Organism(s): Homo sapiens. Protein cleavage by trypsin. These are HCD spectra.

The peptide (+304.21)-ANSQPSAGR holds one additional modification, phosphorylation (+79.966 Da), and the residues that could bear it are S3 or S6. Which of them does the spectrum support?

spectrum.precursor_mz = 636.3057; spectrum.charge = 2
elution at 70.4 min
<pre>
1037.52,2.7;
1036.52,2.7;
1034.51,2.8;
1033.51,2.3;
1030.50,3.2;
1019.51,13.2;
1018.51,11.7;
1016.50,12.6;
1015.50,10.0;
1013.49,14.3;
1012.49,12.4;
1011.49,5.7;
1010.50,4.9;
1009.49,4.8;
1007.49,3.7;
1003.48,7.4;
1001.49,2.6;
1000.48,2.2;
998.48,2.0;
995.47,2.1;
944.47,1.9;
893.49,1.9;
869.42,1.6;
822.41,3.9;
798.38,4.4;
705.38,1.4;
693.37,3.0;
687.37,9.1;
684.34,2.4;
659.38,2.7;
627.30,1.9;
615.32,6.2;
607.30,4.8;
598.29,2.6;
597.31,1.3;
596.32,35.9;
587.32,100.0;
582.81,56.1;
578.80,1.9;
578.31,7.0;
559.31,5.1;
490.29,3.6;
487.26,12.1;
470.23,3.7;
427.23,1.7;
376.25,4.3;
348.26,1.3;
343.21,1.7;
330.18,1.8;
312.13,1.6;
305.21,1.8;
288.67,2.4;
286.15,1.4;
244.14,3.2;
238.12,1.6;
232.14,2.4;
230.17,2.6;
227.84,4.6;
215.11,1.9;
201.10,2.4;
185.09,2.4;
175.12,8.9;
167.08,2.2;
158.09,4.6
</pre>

The modification must be on S3, not on S6, to fit y5 at 487.26 and y6 at 615.32. S3 is the site: (+304.21)-ANS(+79.97)QPSAGR.

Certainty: near certain, 99%
Peak labels: y1 (175.12) | y2 (232.14) | y5 (487.26) | y6 (615.32) | b1 (376.25) | b2 (490.29) | y1-NH3 (158.09) | y2-NH3 (215.11) | y3-NH3 (286.15) | y5-NH3 (470.23) | y6-H2O (597.31) | y6-NH3 (598.29) | y7-H3PO4 (684.34) | y8-H3PO4 (798.38) | b3-H3PO4 (559.31) | b4-H3PO4 (687.37) | a1 (348.26) | p-H3PO4++ (587.32) | p-H2O++ (627.30) | whole tag (305.21)